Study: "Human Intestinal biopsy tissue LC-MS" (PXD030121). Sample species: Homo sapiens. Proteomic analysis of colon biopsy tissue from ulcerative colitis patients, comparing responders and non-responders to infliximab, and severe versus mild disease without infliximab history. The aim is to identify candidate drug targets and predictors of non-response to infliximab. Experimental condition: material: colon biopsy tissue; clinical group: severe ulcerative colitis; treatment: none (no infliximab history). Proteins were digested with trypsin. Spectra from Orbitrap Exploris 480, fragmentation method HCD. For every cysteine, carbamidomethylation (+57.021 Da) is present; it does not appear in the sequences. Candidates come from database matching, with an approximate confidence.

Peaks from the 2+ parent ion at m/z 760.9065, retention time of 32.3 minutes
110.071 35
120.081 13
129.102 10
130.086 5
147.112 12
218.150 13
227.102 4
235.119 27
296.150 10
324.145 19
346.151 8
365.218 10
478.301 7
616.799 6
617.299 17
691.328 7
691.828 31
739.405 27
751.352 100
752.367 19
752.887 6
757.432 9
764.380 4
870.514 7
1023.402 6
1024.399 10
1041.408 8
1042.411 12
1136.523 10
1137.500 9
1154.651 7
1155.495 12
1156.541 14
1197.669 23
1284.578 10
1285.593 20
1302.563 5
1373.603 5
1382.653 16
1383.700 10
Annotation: 110.071 (imm H), 296.150 (a(2)), 324.145 (b(2)), 757.432 (y(7)), 764.380 (b(7)), 870.514 (y(8)), 1197.669 (y(12))
Candidate peptides: {"HWGGNVLGPK[Carbamyl]SVAR": "40%"}
Observed mass: 1519.798 Da